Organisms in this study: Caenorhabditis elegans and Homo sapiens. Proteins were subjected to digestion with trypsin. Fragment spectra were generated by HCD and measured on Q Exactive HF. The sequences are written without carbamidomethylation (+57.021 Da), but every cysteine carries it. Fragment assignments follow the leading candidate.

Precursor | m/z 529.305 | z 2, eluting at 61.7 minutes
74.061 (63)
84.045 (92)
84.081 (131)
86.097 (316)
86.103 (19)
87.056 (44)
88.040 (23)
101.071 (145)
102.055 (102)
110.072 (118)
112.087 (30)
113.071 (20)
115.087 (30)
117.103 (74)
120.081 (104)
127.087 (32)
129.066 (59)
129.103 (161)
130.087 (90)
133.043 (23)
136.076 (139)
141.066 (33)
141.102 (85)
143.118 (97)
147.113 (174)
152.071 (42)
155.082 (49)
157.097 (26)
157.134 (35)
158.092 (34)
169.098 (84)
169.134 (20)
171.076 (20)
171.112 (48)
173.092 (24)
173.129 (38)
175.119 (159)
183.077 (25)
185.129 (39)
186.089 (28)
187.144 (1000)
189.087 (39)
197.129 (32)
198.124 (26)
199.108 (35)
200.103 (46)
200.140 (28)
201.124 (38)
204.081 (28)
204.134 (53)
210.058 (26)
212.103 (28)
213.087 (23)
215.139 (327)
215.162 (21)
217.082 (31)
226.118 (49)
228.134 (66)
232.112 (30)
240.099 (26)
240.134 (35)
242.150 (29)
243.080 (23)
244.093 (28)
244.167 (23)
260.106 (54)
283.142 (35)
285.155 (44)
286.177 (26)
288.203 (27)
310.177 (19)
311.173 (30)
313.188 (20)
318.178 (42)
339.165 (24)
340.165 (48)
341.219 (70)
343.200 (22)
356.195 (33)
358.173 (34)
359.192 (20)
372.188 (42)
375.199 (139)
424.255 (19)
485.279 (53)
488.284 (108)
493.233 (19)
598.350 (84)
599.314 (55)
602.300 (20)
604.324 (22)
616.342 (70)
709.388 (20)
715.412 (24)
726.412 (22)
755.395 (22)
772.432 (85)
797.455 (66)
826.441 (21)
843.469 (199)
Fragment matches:
147.113  y1+
204.134  y2+
318.178  y3+
375.199  y4+
488.284  y5+
616.342  y6+
715.412  y7+
772.432  y8+
843.469  y9+
215.139  b2+
286.177  b3+
343.200  b4+
129.103  y1-H2O+
130.087  y1-NH3+
358.173  y4-NH3+
599.314  y6-NH3+
826.441  y9-NH3+
197.129  b2-H2O+
424.255  b5-H2O+
74.061  a1+
187.144  a2+
129.066  int(AG)
143.118  int(LG-CO)
157.097  int(GV)
157.134  int(LA-CO)
171.112  int(LG)
185.129  int(LA)
200.140  int(VQ-CO)
228.134  int(VQ)
242.150  int(QL)
285.155  int(GVQ)
341.219  int(VQL)
356.195  int(AGVQ)
84.045  imm(Q-NH3)
84.081  imm(K-NH3)
86.097  imm(L/I)
87.056  imm(N)
101.071  imm(Q)
Best candidate: TLAGVQLGNGK
Confidence: confident
Modified residues: none
Formula: C45H80N14O15
Monoisotopic mass: 1056.5928 Da
Share of listed intensity explained: 61%
Cleavages seen: 9 of 10
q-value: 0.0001
Source protein: DAF-16/FOXO Controlled, germline Tumor affecting (dct-18, O62277)
Position in protein: 181-191
Organism: Caenorhabditis elegans
Stretches of unproven order: T1-L2